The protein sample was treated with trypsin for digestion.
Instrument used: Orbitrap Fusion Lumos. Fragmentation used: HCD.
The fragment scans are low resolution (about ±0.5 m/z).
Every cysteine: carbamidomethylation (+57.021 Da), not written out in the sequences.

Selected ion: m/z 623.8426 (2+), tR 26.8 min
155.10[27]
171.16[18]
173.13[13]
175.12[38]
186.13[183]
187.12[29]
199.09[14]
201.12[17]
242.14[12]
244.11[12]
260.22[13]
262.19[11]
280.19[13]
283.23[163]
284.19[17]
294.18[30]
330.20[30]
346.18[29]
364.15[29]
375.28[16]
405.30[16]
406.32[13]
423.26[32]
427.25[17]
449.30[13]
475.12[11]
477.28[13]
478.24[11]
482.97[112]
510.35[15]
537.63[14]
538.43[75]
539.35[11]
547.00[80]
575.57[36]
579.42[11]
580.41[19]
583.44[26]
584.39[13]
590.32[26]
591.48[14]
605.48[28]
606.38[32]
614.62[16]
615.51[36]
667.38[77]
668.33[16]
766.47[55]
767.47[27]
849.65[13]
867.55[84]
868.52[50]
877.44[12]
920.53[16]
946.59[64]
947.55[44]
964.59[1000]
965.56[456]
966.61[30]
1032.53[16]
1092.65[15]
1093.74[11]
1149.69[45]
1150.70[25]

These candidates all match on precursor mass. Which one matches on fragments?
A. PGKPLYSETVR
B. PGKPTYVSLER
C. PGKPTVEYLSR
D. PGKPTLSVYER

Option C: PGKPTVEYLSR.

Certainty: 99%
Fragment ions: 964.59 -> y8, 965.56 -> y8 M+1, 283.23 -> b3, 482.97 -> y8^2, 867.55 -> y7, 547.00 -> y9^2, 667.38 -> y5, 538.43 -> y4, 946.59 -> y8-H2O, 766.47 -> y6, 868.52 -> y7 M+1, 1149.69 -> y10, 175.12 -> y1, 575.57 -> y10^2, 155.10 -> b2, 767.47 -> y6 M+1, 1150.70 -> y10 M+1, 668.33 -> y5 M+1, 539.35 -> y4 M+1